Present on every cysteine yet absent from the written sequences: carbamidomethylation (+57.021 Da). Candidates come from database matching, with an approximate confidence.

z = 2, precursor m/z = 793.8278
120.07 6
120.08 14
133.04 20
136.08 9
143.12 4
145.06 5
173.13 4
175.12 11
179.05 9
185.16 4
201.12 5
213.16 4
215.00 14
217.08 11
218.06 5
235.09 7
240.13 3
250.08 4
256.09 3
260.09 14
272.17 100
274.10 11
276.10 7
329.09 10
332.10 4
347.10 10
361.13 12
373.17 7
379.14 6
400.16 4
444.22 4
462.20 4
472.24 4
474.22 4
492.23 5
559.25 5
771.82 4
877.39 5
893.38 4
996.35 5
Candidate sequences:
- EGCVCDAGFVLSGDT (90%)
PTMs: only the fixed ones; Chemical formula: C64H99N17O26S2; Mass error: +1.4 ppm; Matched intensity: 38%; Backbone bonds with an ion: 6 of 14; Measured neutral mass: 1585.641 Da; Cleavage: one end was not made by the enzyme
What each peak is:
m/z 120.07: y1
m/z 120.08: immonium F
m/z 133.04: immonium C(cam)
m/z 217.08: y2-H2O
m/z 235.09: y2
m/z 260.09: int. SGD
m/z 274.10: y3-H2O
m/z 329.09: b3-H2O
m/z 347.10: b3
m/z 361.13: y4-H2O
m/z 373.17: int. LSGD
m/z 379.14: y4
m/z 474.22: y5-H2O
m/z 492.23: y5
m/z 996.35: b9

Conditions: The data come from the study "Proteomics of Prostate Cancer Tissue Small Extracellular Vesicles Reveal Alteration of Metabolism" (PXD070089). The sample was taken from Mus musculus. sEVs isolated by ultracentrifugation with an iodixanol cushion; urea lysis, reduction and alkylation, acetone precipitation, trypsin digestion, C18 desalting; label-free LC-MS/MS on a Q Exactive HF. Enzymatic digestion was performed using trypsin. Acquisition details: instrument Q Exactive HF, fragmentation HCD.